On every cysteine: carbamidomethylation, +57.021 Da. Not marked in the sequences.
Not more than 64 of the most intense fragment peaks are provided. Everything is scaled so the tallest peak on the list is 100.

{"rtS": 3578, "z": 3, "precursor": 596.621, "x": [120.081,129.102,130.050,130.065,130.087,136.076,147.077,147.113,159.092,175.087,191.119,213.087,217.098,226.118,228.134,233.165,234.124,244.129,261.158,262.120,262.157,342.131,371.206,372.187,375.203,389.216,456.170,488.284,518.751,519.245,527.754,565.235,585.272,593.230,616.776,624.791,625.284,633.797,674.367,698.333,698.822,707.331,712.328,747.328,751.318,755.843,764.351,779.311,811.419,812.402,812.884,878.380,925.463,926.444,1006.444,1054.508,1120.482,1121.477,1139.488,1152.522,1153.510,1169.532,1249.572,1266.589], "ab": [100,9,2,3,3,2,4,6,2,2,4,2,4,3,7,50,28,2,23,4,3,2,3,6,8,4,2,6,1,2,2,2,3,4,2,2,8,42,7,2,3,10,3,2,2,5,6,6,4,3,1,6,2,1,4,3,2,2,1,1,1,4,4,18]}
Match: FLNFPDENHWVQNK
Confidence in the match: near certain, 99%
Chemical formula: C83H114N22O23
Neutral mass: 1786.841 Da
Stretches of unproven order: F1-L2
Fragment assignments:
m/z 120.081: immonium F
m/z 129.102: y1-H2O
m/z 130.087: y1-NH3
m/z 147.113: y1
m/z 159.092: immonium W
m/z 213.087: int PD
m/z 228.134: int LN
m/z 233.165: a2
m/z 234.124: int NF-CO
m/z 244.129: y2-NH3
m/z 261.158: b2
m/z 262.120: int NF
m/z 342.131: int PDE
m/z 371.206: y3-H2O
m/z 372.187: y3-NH3
m/z 375.203: b3
m/z 389.216: y3
m/z 456.170: int PDEN
m/z 488.284: y4
m/z 518.751: y8-H2O++
m/z 519.245: y8-NH3++
m/z 527.754: y8++
m/z 585.272: y9++
m/z 593.230: int PDENH
m/z 624.791: y10-H2O++
m/z 625.284: y10-NH3++
m/z 633.797: y10++
m/z 674.367: y5
m/z 698.333: y11-H2O++
m/z 698.822: y11-NH3++
m/z 707.331: y11++
m/z 755.843: b12-NH3++
m/z 764.351: b12++
m/z 779.311: int PDENHW
m/z 811.419: y6
m/z 925.463: y7
m/z 1054.508: y8
m/z 1152.522: y9-NH3
m/z 1169.532: y9
m/z 1249.572: y10-NH3
m/z 1266.589: y10

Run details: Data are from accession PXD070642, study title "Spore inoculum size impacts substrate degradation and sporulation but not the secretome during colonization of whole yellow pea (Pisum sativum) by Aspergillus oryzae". Organisms in this study: Lathyrus oleraceus and Aspergillus oryzae RIB40. Sample details: material: aqueous extract of colonized pea; time: 7 days; medium: whole yellow pea (solid-state fermentation). Proteins were digested with trypsin. Acquisition was done on Orbitrap Exploris 480.